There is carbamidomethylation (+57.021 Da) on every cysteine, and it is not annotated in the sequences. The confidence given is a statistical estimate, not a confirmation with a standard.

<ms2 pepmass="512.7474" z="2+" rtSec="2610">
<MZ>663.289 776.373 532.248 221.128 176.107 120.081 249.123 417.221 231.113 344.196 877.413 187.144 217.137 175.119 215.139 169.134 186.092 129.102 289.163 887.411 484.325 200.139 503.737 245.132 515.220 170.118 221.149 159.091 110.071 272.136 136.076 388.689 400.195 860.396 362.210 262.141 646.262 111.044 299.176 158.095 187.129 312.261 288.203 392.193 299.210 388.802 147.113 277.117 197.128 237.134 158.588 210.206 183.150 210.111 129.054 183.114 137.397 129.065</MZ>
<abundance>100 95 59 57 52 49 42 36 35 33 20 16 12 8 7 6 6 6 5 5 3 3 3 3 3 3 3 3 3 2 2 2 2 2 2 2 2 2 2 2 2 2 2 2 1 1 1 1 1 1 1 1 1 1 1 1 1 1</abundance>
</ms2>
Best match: FTLMDQNR
Assignment confidence: 50%
Close rivals: FTIMDQNR (confidence 50%)
The I/L forms fit the peaks equally well.
Labelled peaks under the best match:
m/z 120.081: imm(F)
m/z 175.119: y1
m/z 187.144: internal TL-CO
m/z 197.128: internal TL-H2O
m/z 215.139: internal TL
m/z 217.137: internal LM-CO
m/z 221.128: a2
m/z 231.113: b2-H2O
m/z 245.132: internal LM
m/z 249.123: b2
m/z 272.136: y2-NH3
m/z 289.163: y2
m/z 344.196: b3-H2O
m/z 362.210: b3
m/z 388.689: y6++
m/z 400.195: y3-NH3
m/z 417.221: y3
m/z 515.220: y4-NH3
m/z 532.248: y4
m/z 646.262: y5-NH3
m/z 663.289: y5
m/z 776.373: y6
m/z 860.396: y7-NH3
m/z 877.413: y7

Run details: The sample material stems from Homo sapiens. These are HCD spectra.